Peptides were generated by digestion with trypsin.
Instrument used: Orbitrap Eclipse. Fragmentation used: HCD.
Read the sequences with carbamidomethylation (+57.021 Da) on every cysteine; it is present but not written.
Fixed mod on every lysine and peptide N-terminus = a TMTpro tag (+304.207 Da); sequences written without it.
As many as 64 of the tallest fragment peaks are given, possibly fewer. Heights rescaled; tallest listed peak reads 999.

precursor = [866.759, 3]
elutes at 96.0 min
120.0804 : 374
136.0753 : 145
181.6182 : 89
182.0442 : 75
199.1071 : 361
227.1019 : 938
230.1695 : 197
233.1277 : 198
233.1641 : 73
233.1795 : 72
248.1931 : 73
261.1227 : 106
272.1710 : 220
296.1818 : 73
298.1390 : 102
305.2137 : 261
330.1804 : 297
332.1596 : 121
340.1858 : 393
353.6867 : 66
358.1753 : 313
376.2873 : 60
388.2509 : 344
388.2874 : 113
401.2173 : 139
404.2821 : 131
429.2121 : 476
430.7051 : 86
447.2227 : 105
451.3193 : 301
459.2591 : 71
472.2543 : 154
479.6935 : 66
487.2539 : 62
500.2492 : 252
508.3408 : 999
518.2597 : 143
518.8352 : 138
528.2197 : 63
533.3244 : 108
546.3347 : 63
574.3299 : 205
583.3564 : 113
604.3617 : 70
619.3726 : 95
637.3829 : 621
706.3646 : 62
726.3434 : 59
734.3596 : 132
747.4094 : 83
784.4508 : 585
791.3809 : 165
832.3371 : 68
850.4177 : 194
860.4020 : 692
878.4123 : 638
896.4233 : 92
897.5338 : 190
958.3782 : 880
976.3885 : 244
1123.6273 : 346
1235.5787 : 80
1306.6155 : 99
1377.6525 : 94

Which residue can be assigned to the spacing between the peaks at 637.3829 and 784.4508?
The peaks are 147.0679 apart, matching phenylalanine (F) with residue mass 147.0684.

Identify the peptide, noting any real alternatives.
T(ph)WCGSPPYAAPELFEGK
Reliability: 0.99

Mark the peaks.
508.3408	y2
227.1019	int PE
958.3782	b5-H2O
878.4123	b5-H3PO4
637.3829	y3
784.4508	y4
429.2121	int PPYA
340.1858	int PEL
120.0804	imm F
199.1071	int PE-CO
1123.6273	y7
358.1753	int PPY
451.3193	y1
305.2137	tag ion
500.2492	int PPYAA
976.3885	b5
574.3299	b2-H3PO4
233.1277	int PY-CO
897.5338	y5
791.3809	b4-H3PO4
136.0753	imm Y
734.3596	b3-H3PO4
332.1596	int PYA
261.1227	int PY
447.2227	int LFEG
298.1390	int APE
1306.6155	b9-H3PO4
619.3726	y3-H2O
1377.6525	b10-H3PO4
1235.5787	b8-H3PO4
832.3371	b3
487.2539	int PELF

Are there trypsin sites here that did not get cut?
No missed sites.

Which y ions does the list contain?
y1, y2, y3, y4, y5 and y7.